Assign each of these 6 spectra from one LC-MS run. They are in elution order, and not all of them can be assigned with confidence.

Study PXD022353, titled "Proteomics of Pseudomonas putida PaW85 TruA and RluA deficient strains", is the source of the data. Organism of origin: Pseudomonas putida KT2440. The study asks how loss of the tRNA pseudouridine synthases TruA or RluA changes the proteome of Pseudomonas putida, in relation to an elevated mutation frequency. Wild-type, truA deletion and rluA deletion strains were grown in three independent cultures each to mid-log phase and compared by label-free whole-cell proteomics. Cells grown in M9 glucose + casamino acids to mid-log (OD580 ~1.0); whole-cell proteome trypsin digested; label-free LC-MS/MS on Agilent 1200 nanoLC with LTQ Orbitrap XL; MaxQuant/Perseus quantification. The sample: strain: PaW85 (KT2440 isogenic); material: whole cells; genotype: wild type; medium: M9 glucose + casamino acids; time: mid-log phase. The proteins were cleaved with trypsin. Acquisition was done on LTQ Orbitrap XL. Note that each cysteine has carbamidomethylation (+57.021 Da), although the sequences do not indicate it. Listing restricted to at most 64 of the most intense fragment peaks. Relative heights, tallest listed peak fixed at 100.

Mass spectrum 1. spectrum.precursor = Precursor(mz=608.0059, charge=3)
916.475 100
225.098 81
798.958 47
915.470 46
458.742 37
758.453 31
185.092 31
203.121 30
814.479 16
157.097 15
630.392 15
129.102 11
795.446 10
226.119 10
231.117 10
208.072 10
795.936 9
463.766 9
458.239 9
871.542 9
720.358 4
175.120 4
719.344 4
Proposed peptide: SHPQLSQATIQDVLRK with an M+1 precursor - 90%
Modified residues: none
Taxon: Pseudomonas putida
Residues the ladder does not order: S1-H2, P3-T9, D12-K16
Marked peaks: 630.39 y5 | 758.45 y6 | 871.54 y7 | 798.96 y14++ | 225.10 b2 | 129.10 y1-H2O

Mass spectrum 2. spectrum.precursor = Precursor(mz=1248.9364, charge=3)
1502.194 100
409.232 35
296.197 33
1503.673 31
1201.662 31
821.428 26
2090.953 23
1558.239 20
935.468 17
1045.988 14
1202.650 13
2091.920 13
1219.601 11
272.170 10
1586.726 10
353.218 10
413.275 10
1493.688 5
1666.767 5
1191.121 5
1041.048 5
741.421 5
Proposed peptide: ISLVAEQPGTTWEGLAPDEYGFYANVNPTVDHPR with an M+1 precursor - 60% / other - 40%
Marked peaks: 272.17 y2 | 409.23 y3 | 821.43 y7 | 935.47 y8 | 1219.60 y11 | 2090.95 y18 | 1045.99 y18++ | 1502.19 y27++ | 413.28 b4 | 741.42 b7 | 1493.69 y27-NH3++ | 296.20 b3-H2O

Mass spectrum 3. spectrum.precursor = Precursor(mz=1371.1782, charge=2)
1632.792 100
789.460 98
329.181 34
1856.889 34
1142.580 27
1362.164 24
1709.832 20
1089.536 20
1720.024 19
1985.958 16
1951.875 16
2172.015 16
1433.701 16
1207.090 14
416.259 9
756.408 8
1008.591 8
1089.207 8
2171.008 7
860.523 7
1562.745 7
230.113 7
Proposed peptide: TQVLQWQFFEQYSHEPYIAVAR with an M+1 precursor - 95% / TQVLQWQ(+0.98)FFEQYSHEPYIAVAR - 5%
The 1 Da shift has two readings: isotope or deamidation.
Modified residues: none
Taxon: Pseudomonas putida
Residues the ladder does not order: T1-Q2, L4-Q5, Q11-Y12, S13-E15, P16-I18, A19-R22
Marked peaks, taking the likeliest candidate: 416.26 y4 | 789.46 y7 | 1142.58 y10 | 1433.70 y12 | 1562.75 y13 | 1709.83 y14 | 1856.89 y15 | 2171.01 y17 | 230.11 b2 | 329.18 b3 | 756.41 b6 | 1951.88 b15 | 1362.16 p-NH3++ | 2172.02 y17 iso1

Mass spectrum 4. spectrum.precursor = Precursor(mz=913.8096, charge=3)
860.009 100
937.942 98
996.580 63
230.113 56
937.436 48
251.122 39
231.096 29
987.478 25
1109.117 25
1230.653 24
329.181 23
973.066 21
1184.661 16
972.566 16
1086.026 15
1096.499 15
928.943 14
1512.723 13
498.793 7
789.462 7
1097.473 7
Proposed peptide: MFNESDAPQPPKVLSTPLEIAANLR with an M+1 precursor - 90%
Modified residues: none
Taxon: Pseudomonas putida
Residues the ladder does not order: M1-F2, N3-E4, S5-A7, P8-Q9, P10-L14, S15-T16, P17-R25
Marked peaks: 996.58 y9 | 498.79 y9++ | 1184.66 y11 | 860.01 y16++ | 972.57 y18++ | 1109.12 y21++ | 1230.65 y23++ | 251.12 a2 | 973.07 y18++ iso1

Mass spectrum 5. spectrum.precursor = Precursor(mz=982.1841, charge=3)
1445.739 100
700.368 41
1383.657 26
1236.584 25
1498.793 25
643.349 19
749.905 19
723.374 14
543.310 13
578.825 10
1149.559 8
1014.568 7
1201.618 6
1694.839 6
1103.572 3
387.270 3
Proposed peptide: VVEHLSHVLAAENVPFEEDALWLLGR with an M+1 precursor - 90%
Modified residues: none
Taxon: Pseudomonas putida
Residues the ladder does not order: V1-L9, P15-F16, E17-R26
Marked peaks: 1201.62 y10 | 1445.74 y12 | 723.37 y12++ | 1014.57 b9 | 543.31 b10++ | 578.83 b11++ | 643.35 b12++ | 700.37 b13++ | 1498.79 b14 | 749.91 b14++

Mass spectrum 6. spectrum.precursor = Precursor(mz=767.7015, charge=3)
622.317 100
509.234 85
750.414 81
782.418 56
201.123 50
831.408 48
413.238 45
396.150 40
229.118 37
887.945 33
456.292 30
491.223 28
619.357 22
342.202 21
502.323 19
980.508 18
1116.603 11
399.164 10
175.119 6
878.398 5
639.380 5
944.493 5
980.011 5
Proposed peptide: FFEPDEIPWDEIYYPAIR with an M+1 precursor - 90%
Modified residues: none
Taxon: Pseudomonas putida
Residues the ladder does not order: F1-I7, P8-I12, P15-I17
Marked peaks: 175.12 y1 | 456.29 y4 | 619.36 y5 | 782.42 y6 | 878.40 b7